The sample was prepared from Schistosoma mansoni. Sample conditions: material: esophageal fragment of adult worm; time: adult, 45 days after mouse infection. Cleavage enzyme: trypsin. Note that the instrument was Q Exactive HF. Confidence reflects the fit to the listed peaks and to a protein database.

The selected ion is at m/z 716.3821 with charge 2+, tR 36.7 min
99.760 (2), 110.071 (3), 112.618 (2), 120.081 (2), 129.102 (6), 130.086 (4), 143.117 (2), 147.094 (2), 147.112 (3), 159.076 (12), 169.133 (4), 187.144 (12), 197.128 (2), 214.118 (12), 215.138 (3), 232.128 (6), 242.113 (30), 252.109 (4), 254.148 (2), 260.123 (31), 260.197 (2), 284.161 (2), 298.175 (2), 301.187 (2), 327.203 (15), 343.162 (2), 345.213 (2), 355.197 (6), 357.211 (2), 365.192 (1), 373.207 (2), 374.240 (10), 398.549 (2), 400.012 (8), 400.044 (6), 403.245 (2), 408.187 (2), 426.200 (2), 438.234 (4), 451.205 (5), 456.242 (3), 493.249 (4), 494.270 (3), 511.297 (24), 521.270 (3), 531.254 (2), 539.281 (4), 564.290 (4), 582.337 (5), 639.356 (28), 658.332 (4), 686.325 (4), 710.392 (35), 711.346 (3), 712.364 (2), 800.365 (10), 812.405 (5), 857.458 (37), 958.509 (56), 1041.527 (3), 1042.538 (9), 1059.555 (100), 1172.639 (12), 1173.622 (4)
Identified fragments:
147.112 y1
260.197 y2
374.240 y3
511.297 y4
582.337 y5
639.356 y6
710.392 y7
857.458 y8
958.509 y9
1059.555 y10
1172.639 y11
159.076 b2
260.123 b3
373.207 b4
129.102 y1-H2O
130.086 y1-NH3
357.211 y3-NH3
494.270 y4-NH3
1042.538 y10-NH3
242.113 b3-H2O
355.197 b4-H2O
456.242 b5-H2O
232.128 a3
345.213 a4
187.144 internal-TI-CO
197.128 internal-TI-H2O
215.138 internal-TI
252.109 internal-HN
365.192 internal-HNL
110.071 imm(H)
120.081 imm(F)
ID: TGTITTFAGAHNLK (prob. 0.99)
Elemental formula: C63H102N18O20
Calculated monoisotopic mass: 1430.7518 Da
Precursor error: -1.5 ppm
Matched intensity: 78%
Source protein: Tr-type G domain-containing protein (A0A5K4F8X9)
Residues: 474-487
Organism: Schistosoma mansoni